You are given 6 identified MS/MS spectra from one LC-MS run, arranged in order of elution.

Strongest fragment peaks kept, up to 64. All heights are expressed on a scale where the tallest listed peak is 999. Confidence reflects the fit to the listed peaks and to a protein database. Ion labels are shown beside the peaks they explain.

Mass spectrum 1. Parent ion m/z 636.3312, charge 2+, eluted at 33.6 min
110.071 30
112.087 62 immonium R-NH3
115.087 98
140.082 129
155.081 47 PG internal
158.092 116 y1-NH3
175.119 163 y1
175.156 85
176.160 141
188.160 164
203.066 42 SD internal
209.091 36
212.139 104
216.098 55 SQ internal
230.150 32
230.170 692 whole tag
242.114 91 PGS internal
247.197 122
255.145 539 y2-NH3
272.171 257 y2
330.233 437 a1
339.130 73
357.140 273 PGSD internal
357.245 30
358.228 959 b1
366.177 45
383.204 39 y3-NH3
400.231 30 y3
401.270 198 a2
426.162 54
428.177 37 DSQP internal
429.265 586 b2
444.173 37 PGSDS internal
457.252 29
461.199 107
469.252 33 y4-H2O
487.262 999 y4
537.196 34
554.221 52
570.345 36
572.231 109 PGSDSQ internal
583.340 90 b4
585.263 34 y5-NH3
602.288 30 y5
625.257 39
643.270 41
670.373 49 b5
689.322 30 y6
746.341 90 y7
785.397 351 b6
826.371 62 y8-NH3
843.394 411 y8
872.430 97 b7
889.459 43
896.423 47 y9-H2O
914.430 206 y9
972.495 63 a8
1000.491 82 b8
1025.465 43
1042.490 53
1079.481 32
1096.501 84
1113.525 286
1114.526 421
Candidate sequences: {"(tmt)-QAPGSDSQPR": 0.99}
Error: +0.8 ppm
Share of listed intensity explained: 75%

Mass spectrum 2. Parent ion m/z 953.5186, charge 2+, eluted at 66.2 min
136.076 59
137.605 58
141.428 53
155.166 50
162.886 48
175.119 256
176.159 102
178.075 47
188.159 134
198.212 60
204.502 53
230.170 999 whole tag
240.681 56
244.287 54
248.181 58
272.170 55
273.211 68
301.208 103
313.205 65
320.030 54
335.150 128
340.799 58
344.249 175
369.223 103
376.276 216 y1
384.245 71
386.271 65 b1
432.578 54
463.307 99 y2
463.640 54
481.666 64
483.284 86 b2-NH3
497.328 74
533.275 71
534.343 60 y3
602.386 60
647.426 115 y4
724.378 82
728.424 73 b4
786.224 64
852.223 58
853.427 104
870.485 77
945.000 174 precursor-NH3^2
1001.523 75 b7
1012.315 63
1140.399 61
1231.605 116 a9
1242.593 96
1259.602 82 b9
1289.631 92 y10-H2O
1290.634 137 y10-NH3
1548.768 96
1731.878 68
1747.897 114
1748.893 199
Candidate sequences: {"(tmt)-RNVESGEEELASK(tmt)": 0.99}
Error: +0.9 ppm
Share of listed intensity explained: 41%

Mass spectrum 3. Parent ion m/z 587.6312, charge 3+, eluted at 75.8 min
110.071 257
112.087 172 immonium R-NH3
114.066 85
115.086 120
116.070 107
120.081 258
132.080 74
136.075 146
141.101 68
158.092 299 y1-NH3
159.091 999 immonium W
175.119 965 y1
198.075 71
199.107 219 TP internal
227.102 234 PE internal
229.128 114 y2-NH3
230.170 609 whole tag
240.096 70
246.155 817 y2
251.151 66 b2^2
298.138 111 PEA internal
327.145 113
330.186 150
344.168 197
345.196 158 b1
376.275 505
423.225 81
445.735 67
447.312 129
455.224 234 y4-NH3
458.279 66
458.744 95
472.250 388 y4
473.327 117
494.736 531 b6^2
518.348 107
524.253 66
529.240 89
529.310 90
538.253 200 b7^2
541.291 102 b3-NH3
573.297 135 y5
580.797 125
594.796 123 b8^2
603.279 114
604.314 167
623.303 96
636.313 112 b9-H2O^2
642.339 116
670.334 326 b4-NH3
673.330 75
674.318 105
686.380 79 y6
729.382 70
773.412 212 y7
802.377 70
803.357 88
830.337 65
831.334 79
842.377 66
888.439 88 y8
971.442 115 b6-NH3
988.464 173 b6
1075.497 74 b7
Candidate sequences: {"(tmt)-DRGEWDSLTPEAR": 0.99}
Error: +1.4 ppm
Share of listed intensity explained: 64%

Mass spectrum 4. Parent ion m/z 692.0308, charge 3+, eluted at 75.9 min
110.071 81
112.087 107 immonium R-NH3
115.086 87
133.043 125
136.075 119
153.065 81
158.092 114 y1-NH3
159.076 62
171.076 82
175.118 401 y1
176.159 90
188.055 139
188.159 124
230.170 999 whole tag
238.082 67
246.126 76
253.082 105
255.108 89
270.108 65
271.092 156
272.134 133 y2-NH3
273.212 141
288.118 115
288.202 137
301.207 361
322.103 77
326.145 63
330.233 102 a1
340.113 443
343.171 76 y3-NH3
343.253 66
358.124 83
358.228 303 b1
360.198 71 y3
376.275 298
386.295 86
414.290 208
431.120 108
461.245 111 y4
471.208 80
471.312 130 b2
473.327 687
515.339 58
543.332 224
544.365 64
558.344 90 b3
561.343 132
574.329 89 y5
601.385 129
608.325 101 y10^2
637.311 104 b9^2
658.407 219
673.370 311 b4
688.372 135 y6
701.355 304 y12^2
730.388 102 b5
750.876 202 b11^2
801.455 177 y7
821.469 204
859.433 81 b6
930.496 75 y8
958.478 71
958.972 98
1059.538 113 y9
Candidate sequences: {"(tmt)-QISDGEREELNLTANR": 0.99}
Error: +2.5 ppm
Share of listed intensity explained: 44%

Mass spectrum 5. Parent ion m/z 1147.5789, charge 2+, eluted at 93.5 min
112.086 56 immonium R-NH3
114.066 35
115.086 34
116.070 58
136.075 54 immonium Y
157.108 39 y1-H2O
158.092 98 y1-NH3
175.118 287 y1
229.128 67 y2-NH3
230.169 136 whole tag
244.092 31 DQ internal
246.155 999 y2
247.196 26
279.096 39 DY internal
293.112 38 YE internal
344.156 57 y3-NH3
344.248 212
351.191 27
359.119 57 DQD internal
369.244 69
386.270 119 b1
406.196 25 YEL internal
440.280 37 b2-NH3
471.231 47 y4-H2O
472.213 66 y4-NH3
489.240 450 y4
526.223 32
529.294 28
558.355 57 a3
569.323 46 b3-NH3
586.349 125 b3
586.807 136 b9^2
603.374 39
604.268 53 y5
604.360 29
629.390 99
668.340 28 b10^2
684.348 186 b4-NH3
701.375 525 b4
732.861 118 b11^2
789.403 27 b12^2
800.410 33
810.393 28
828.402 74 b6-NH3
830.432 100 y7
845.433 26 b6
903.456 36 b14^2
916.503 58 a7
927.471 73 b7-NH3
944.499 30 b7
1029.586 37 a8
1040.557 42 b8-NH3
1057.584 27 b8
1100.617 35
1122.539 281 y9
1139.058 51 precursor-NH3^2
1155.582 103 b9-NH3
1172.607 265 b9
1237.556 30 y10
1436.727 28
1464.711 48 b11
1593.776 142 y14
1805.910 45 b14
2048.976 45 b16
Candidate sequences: {"(tmt)-RAEDGSVIDYELIDQDAR": 0.99}
Error: +1.9 ppm
Share of listed intensity explained: 87%

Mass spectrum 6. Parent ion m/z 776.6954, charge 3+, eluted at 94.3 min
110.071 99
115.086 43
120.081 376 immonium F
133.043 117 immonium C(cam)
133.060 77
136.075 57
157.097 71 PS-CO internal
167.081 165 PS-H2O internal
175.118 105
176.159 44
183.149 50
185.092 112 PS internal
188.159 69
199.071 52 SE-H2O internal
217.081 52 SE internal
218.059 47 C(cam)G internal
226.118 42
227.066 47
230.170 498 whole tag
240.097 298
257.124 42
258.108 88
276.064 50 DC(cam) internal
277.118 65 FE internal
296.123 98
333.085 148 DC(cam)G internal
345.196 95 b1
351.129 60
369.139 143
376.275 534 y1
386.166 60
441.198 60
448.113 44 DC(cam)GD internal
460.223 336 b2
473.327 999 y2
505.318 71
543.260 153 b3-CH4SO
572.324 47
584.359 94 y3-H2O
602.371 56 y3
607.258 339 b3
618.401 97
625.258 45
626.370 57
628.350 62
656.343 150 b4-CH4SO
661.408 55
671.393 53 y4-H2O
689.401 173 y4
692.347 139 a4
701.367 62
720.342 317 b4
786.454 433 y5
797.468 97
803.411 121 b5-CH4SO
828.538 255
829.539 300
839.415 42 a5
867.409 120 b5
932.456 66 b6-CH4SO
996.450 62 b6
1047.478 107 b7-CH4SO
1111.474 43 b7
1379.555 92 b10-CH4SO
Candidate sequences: {"(tmt)-DDM(ox)IFEDC(cam)GDVPSEPK(tmt)": 0.99}
Error: -2.5 ppm
Share of listed intensity explained: 71%

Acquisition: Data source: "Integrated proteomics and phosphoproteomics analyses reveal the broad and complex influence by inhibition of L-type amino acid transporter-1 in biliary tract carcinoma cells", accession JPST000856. Sample species: Homo sapiens. Enzymatic digestion was performed using trypsin. The mass spectrometer was Q Exactive.